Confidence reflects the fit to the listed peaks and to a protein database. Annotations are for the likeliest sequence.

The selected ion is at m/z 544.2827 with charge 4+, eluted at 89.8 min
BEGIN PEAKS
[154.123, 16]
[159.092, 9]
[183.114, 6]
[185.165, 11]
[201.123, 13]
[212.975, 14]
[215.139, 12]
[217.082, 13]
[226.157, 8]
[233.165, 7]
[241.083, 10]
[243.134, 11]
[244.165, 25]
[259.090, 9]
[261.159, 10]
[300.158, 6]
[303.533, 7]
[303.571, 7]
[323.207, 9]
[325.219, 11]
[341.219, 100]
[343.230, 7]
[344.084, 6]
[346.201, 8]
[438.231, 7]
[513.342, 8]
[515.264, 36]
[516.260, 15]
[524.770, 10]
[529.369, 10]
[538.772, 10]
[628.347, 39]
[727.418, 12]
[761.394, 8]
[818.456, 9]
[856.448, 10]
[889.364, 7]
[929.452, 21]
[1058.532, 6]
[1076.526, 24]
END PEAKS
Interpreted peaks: y2 (244.165) | y3 (341.219) | y4 (515.264) | y5 (628.347) | y6 (727.418) | y7 (856.448) | b2 (217.082) | b8 (929.452) | b9 (1076.526) | b9(2+) (538.772) | y2-H2O (226.157) | y3-H2O (323.207) | internal IE-CO (215.139) | internal FL-CO (233.165) | internal EE-H2O (241.083) | internal IE (243.134) | internal EE (259.090) | internal FL (261.159)
Ranking: {"TDVNKIEEFLEEVLC[Propionamide]PPK": 0.99}
Mods: propionamide on C15
Molecular formula: C97H156N22O32S
Calculated monoisotopic mass: 2173.0977 Da
Precursor error: +1.8 ppm
Bonds covered: 9 of 17
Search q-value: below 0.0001
Protein: Chloride intracellular channel protein 4 (CLIC4, Q9XSA7)
Taxon: Bos taurus
Observed mass: 2173.102 Da
Order taken from the database: T1-D2, V3-E8, L10-E11, P17-K18

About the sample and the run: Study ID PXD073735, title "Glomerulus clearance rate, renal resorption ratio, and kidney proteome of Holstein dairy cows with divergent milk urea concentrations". The origin of the sample is Bos taurus. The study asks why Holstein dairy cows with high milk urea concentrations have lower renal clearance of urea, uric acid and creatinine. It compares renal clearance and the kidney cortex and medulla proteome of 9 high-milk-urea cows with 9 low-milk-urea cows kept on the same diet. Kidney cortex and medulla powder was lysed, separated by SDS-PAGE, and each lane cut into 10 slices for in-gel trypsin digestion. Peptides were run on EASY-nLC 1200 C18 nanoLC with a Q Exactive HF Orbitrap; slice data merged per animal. Experimental condition: strain: German Holstein; material: kidney cortex and medulla; medium: total mixed ration, 15% crude protein. Peptides were produced with trypsin as the protease. Acquired on Q Exactive HF.